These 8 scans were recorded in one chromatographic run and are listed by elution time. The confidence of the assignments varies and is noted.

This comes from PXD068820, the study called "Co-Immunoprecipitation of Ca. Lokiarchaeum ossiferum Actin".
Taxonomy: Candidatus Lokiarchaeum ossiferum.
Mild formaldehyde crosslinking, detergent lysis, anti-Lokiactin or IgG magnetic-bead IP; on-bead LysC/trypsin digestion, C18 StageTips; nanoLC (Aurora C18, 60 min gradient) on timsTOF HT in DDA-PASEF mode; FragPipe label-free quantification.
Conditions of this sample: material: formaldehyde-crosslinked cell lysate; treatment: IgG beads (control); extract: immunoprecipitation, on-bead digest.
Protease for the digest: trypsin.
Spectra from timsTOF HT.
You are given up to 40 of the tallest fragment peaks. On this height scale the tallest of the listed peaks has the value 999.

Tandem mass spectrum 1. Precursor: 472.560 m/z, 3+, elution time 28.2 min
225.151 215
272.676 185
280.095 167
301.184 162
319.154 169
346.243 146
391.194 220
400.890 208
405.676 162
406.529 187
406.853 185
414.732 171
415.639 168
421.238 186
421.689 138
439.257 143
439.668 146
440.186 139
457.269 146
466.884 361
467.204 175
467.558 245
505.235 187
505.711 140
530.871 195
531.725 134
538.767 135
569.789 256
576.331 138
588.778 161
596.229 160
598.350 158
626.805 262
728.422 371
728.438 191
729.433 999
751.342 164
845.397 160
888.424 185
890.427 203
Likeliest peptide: YNHLHDDLNFK (confidence 0.90)
Mods: none | Molecular formula: C64H90N18O19 | Calculated mass: 1414.6630 Da | Intensity explained: 17% | From protein: site-specific DNA-methyltransferase (adenine-specific) (NEF87_000479, A0ABY6HNP7) | Observed mass: 1414.658 Da
Explained peaks: 391.194 is y3-NH3, 439.668 is b7-NH3^2+, 466.884 is prec-NH3^3+, 569.789 is y9^2+, 626.805 is y10^2+, 888.424 is y7

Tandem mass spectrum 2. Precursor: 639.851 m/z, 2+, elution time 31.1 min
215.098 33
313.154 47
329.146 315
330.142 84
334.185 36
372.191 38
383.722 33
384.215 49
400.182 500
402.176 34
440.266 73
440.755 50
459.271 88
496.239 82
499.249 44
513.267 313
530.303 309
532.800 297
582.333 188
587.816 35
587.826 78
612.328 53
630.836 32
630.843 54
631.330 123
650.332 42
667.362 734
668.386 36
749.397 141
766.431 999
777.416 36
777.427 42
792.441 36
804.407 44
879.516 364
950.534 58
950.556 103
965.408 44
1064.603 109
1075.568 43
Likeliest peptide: DVNAIVHAGQVR (confidence 0.99)
Mods: none | Molecular formula: C54H91N19O17 | Calculated mass: 1277.6840 Da | Intensity explained: 86% | From protein: UDP-glucose 6-dehydrogenase (NEF87_004130, A0ABY6HWD6) | Observed mass: 1277.687 Da
Explained peaks: 215.098 is b2, 329.146 is b3, 334.185 is y6^2+, 383.722 is y7^2+, 400.182 is b4, 440.266 is y8^2+, 459.271 is y4, 496.239 is b5-NH3, 513.267 is b5, 530.303 is y5, 532.800 is y10^2+, 582.333 is y11^2+, 612.328 is b6, 630.843 is prec-H2O^2+, 631.330 is prec-NH3^2+, 650.332 is y6-NH3, 667.362 is y6, 749.397 is b7, 766.431 is y7, 879.516 is y8, 950.556 is y9, 1064.603 is y10

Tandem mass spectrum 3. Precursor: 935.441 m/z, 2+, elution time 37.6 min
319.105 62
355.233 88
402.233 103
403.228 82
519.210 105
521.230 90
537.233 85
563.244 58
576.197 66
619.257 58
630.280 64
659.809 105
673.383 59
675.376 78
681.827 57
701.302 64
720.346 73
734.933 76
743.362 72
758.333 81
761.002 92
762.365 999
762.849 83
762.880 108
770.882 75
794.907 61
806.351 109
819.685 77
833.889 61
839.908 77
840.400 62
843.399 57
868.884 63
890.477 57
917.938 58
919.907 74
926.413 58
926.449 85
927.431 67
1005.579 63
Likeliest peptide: NASTYTESDDLASITPGK (confidence 0.60)
Observed mass: 1868.867 Da
Explained peaks: 402.233 is y4, 519.210 is b5-H2O, 537.233 is b5, 673.383 is y7, 833.889 is y16-H2O^2+, 926.449 is prec-H2O^2+

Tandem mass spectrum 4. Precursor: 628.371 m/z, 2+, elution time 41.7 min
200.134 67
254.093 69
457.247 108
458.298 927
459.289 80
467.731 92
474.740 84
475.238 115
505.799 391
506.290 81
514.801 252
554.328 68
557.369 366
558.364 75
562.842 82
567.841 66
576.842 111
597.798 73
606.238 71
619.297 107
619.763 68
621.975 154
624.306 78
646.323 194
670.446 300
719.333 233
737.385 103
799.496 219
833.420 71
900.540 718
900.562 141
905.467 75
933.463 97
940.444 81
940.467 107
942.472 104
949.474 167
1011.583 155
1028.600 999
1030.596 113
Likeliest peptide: NIQTEIVPLTK (confidence 0.99)
Mods: none | Molecular formula: C56H98N14O18 | Calculated mass: 1254.7184 Da | Intensity explained: 62% | From protein: Glycine dehydrogenase (Decarboxylating) subunit 1 (NEF87_002432, A0ABY6HUW3) | Observed mass: 1254.727 Da
Explained peaks: 457.247 is b4, 458.298 is y4, 505.799 is y9-H2O^2+, 506.290 is y9-NH3^2+, 514.801 is y9^2+, 557.369 is y5, 562.842 is y10-NH3^2+, 670.446 is y6, 799.496 is y7, 900.540 is y8, 1011.583 is y9-NH3, 1028.600 is y9

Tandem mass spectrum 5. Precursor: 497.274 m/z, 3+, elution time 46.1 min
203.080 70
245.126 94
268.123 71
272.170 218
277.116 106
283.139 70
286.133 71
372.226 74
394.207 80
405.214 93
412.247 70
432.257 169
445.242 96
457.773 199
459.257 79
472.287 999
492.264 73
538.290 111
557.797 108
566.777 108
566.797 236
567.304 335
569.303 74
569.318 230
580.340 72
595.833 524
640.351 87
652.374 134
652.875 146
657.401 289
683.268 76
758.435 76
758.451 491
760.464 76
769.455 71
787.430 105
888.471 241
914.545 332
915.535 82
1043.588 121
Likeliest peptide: WIFEGVTGKPLSR (confidence 0.99)
Mods: none | Molecular formula: C70H108N18O18 | Calculated mass: 1488.8089 Da | Intensity explained: 51% | From protein: Tungsten-containing aldehyde ferredoxin oxidoreductase (NEF87_000081, A0ABY6HJT9) | Observed mass: 1488.800 Da
Explained peaks: 245.126 is y2-NH3, 277.116 is internal FE, 457.773 is y9^2+, 472.287 is y4, 595.833 is y11^2+, 652.374 is y12^2+, 652.875 is y12^2+ iso1, 657.401 is y6, 758.451 is y7, 914.545 is y9, 1043.588 is y10

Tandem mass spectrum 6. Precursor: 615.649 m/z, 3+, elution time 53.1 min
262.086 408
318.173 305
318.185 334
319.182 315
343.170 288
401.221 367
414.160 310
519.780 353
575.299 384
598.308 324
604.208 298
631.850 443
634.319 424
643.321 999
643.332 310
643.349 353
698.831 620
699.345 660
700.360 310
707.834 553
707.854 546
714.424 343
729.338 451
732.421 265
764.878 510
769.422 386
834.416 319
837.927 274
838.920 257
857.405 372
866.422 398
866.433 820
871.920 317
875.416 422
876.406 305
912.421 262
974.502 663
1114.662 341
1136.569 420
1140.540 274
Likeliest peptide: LGFLEPDVVYHEALDK (confidence 0.99)
Mods: none | Molecular formula: C86H129N19O26 | Calculated mass: 1843.9356 Da | Intensity explained: 42% | From protein: Glutamate mutase sigma subunit (NEF87_002586, A0ABY6HS12) | Observed mass: 1843.925 Da
Explained peaks: 318.185 is b3, 575.299 is y5, 634.319 is y11-H2O^2+, 643.321 is y11^2+, 698.831 is y12-H2O^2+, 699.345 is y12-NH3^2+, 700.360 is b12^2+, 707.854 is y12^2+, 837.927 is y14^2+, 857.405 is y7-H2O, 866.433 is y15^2+, 875.416 is y7, 974.502 is y8

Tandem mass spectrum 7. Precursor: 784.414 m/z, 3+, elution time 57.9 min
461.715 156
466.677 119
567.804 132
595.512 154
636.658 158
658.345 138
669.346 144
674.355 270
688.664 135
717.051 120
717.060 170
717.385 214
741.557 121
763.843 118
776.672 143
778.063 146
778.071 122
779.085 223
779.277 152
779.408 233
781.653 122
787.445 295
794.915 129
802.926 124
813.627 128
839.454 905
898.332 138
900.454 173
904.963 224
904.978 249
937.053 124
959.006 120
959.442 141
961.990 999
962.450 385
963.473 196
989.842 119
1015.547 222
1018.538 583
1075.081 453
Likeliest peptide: TTLLNMIGGIDHPTTGNIIVDR (confidence 0.90)
Mods: none | Molecular formula: C101H171N29O33S | Calculated mass: 2350.2315 Da | Intensity explained: 47% | From protein: ABC transporter ATP-binding protein (NEF87_002118, A0ABY6HQQ0) | Observed mass: 2350.220 Da
Explained peaks: 669.346 is y12^2+, 674.355 is b6, 717.051 is y20^3+, 717.385 is y13-NH3^2+, 787.445 is b7, 839.454 is y16^2+, 904.963 is y17^2+, 961.990 is y18^2+, 1018.538 is y19^2+, 1075.081 is y20^2+

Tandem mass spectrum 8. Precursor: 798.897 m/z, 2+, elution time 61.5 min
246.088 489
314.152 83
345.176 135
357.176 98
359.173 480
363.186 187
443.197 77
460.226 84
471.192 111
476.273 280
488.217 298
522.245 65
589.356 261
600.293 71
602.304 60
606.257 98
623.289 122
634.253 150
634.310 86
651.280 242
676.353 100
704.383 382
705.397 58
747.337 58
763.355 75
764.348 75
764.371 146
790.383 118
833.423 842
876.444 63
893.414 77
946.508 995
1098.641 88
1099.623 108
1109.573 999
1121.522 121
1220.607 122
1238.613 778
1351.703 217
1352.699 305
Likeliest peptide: MNIEYLEDIIESK (confidence 0.99)
Mods: none | Molecular formula: C70H113N15O25S | Calculated mass: 1595.7753 Da | Intensity explained: 89% | From protein: UDP-N-acetyl-D-mannosamine dehydrogenase (NEF87_004315, A0ABY6HWZ4) | Observed mass: 1595.779 Da
Explained peaks: 246.088 is b2, 345.176 is y3-H2O, 357.176 is internal NIE, 359.173 is b3, 363.186 is y3, 460.226 is a4, 471.192 is b4-NH3, 476.273 is y4, 488.217 is b4, 589.356 is y5, 623.289 is a5, 634.253 is b5-NH3, 651.280 is b5, 676.353 is y11^2+, 704.383 is y6, 747.337 is b6-NH3, 764.371 is b6, 790.383 is prec-NH3^2+, 833.423 is y7, 893.414 is b7, 946.508 is y8, 1109.573 is y9, 1121.522 is b9, 1220.607 is y10-H2O, 1238.613 is y10, 1351.703 is y11, 1352.699 is y11 iso1